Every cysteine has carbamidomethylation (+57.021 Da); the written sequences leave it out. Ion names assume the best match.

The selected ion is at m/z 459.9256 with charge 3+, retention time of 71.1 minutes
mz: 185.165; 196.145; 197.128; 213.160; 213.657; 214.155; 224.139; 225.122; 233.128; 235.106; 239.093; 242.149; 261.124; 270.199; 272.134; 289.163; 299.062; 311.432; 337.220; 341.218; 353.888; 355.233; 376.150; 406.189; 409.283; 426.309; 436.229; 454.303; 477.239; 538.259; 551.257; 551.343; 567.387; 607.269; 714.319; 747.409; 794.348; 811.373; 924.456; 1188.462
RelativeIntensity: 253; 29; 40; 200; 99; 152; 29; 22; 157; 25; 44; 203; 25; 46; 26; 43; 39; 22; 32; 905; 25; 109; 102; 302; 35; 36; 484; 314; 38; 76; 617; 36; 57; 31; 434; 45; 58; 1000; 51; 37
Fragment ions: 289.163 (y2 +NR), 436.229 (y3 +F), 551.257 (y4 +D), 714.319 (y5 +Y), 811.373 (y6 +P), 406.189 (y6++), 924.456 (y7 +I), 213.160 (b2 +VI), 341.218 (b3 +Q), 454.303 (b4 +I), 567.387 (b5 +I), 272.134 (y2-NH3), 794.348 (y6-NH3), 185.165 (a2), 426.309 (a4), 214.155 (internal IQ-CO), 233.128 (internal PY-CO), 242.149 (internal IQ), 261.124 (internal PY), 355.233 (internal IQI), 376.150 (internal PYD)
Match: VIQIIPYDFNR
Match probability: 99%
Other possibilities: none
Modifications: none
Precursor error: +7.1 ppm
Intensity explained: 88%
Bonds covered: 8 of 10
Observed mass: 1376.755 Da
Order taken from the database: V1-I2, N10-R11

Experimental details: organism=Homo sapiens. The sample was digested using trypsin. Note that fragmentation was by HCD.